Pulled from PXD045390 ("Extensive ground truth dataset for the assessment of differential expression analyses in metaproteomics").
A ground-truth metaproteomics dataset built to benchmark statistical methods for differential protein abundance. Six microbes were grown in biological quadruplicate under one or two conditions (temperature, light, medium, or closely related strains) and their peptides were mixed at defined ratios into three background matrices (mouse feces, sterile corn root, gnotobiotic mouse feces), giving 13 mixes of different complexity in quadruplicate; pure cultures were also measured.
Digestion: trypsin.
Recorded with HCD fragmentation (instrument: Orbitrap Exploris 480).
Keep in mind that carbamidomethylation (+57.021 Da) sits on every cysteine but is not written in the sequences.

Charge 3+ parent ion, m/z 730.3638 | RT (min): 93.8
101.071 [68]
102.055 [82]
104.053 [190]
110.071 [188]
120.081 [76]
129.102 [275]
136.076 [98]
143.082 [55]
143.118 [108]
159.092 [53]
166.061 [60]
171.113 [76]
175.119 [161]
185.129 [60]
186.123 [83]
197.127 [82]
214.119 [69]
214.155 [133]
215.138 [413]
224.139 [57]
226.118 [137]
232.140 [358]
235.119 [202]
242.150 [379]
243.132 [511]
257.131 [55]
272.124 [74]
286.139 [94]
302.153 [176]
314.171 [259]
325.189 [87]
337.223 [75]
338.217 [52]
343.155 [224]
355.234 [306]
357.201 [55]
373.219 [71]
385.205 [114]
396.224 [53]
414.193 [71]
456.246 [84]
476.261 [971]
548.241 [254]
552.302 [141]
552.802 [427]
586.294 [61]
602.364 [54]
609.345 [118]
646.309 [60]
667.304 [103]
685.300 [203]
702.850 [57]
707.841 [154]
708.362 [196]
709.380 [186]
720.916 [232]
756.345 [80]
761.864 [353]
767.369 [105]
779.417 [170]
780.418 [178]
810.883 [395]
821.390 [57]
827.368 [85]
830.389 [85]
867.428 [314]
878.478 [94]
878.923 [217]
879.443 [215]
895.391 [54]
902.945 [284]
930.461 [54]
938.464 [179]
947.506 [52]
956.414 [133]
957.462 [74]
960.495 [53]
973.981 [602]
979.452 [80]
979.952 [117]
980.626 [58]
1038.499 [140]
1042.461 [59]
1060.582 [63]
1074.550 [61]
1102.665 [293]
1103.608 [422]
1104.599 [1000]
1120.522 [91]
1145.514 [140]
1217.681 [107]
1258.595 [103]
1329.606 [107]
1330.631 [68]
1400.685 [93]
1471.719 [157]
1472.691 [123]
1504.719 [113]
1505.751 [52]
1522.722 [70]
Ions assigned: y1 175.12; y4 476.26; y11²⁺ 646.31; y12²⁺ 702.85; y13²⁺ 767.37; y14²⁺ 810.88; y15²⁺ 867.43; y16²⁺ 902.95; y17²⁺ 938.46; y18²⁺ 973.98; y19²⁺ 1038.50; b2 243.13; b3 314.17; b4 385.21; b5 456.25; a2 215.14; internal AAA 214.12; internal EAA 272.12; internal PGF 302.15; immonium E 102.06; immonium F 120.08
Potential peptides:
  LEAAALSEIAENTERDPGFR - firm
Modified residues: none | Molecular formula: C93H149N27O34 | Monoisotopic mass: 2188.0760 Da | Precursor mass error: -2.9 ppm | Cleavages seen: 11 of 19 | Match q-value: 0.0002 | Measured neutral mass: 2188.070 Da | Order not fixed by the main ion series: A10-D16, P17-F19